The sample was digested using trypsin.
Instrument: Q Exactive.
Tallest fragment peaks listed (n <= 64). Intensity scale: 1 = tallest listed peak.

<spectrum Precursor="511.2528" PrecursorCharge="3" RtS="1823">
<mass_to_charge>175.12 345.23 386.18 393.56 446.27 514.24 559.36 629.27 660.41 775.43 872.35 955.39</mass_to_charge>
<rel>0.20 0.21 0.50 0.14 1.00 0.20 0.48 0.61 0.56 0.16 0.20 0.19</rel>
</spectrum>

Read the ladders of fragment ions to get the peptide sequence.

Given a precursor m/z of 511.2528 and a charge of 3+, the neutral mass equals 1530.737 Da.

Reading from the C-terminal end, the y series starts at water plus a proton (19.018):
y1 175.12: +156.10 = R
y3 345.23: +170.11 = a mass that would fit A + V, or G + L/I
y4 446.27: +101.04 = T
y5 559.36: +113.09 = L/I
y6 660.41: +101.05 = T
y7 775.43: +115.02 = D
Remainder from the last y ion to MH+: 756.31 = residues not identified by this step

The b series goes from the N-terminus, and its starting value is a proton (1.007):
b? 386.18: +385.17 = residues not identified by this step
b? 514.24: +128.06 = Q
b? 629.27: +115.03 = D
b? 872.35: +243.08 = a mass that would fit D + Q, or E + N

Given the precursor mass, the b ion at 629.27 and the y ion at 775.43 break bonds that are 128.05 apart: Q

What the steps support is <385.17>QDQDTLT<170.11>R; they leave the rest open. Each L may be isoleucine.

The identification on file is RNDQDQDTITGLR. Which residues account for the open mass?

Gap 385.17 -> RND (385.171)
Gap 170.11 -> GL (170.106)
Calculated mass 1530.739 Da; observed 1530.737 Da.

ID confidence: very strong
Ions assigned:
175.12 → y1
345.23 → y3
386.18 → b3
446.27 → y4
514.24 → b4
559.36 → y5
629.27 → b5
660.41 → y6
775.43 → y7
872.35 → b7
955.39 → b8-H2O